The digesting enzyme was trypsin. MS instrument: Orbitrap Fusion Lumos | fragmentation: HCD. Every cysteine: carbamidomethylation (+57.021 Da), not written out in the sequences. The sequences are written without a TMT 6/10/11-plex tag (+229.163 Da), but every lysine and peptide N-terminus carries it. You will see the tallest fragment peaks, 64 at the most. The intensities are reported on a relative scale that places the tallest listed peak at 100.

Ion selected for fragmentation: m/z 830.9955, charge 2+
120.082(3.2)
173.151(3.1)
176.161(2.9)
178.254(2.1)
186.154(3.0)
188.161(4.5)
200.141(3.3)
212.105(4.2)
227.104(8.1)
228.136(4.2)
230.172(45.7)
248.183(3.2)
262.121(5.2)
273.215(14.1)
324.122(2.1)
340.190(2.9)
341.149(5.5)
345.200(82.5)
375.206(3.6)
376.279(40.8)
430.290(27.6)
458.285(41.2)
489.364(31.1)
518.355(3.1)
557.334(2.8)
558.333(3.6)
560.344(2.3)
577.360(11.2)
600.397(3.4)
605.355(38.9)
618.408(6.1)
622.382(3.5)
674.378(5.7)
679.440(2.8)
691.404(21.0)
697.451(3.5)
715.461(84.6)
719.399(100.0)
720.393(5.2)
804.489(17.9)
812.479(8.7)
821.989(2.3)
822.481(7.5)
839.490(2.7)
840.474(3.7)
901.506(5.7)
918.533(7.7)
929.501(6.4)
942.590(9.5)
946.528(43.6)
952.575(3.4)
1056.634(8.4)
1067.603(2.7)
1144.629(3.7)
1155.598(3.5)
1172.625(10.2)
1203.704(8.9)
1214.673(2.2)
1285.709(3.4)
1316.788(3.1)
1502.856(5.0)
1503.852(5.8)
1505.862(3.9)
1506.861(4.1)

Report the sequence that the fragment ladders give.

The precursor's neutral mass is 1659.976 Da, given m/z 830.9955 and charge 2+.

y series read C-terminus first; origin at water plus a proton (19.018):
y1 376.279: +357.261 = K(+229.16)
y2 489.364: +113.085 = L/I
y3 618.408: +129.044 = E
y4 715.461: +97.053 = P
y6 942.590: +227.129 = possibly A + R, or L/I + N, or Q + V (order not shown)
y7 1056.634: +114.044 = N
y8 1203.704: +147.070 = F
y9 1316.788: +113.084 = L/I
Between the last y ion and the whole peptide (MH+): 344.20 = D with the terminal +229.16

In the b series, reading runs from the N-terminus and begins at a proton (1.007):
b1 345.200: +344.193 = D with the terminal +229.16
b2 458.285: +113.085 = L/I
b3 605.355: +147.070 = F
b4 719.399: +114.044 = N
b6 946.528: +227.129 = possibly A + R, or L/I + N, or Q + V (order not shown)
b8 1172.625: +226.097 = possibly E + P (order not shown)
b9 1285.709: +113.084 = L/I
Delta (MH+ - H2O - last b): 357.26 = K(+229.16)

The steps fix DLFN<gap 227.129>PELK, where a mass stands for residues that they leave open. Any L could be I.

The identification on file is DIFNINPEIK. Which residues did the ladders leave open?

227.129 Da is IN, whose residues add up to 227.127.
Total: 1659.960 Da calculated, 1659.976 Da from the precursor.

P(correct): 0.99
Identified fragments: {"imm. F": 120.082, "internal NI-28": 200.141, "internal NP": 212.105, "internal PE": 227.104, "internal NI": 228.136, "whole tag": 230.172, "internal FN": 262.121, "internal PEI": 340.190, "internal NPE": 341.149, "b1": 345.200, "internal IFN": 375.206, "y1": 376.279, "a2": 430.290, "b2": 458.285, "y2": 489.364, "a3": 577.360, "y3-18": 600.397, "b3": 605.355, "y3": 618.408, "a4": 691.404, "y4-18": 697.451, "y4": 715.461, "b4": 719.399, "y5-17": 812.479, "prec-18^2": 821.989, "prec-17^2": 822.481, "a6": 918.533, "b6-17": 929.501, "y6": 942.590, "b6": 946.528, "y7": 1056.634, "a8": 1144.629, "b8-17": 1155.598, "b8": 1172.625, "y8": 1203.704, "b9": 1285.709, "y9": 1316.788}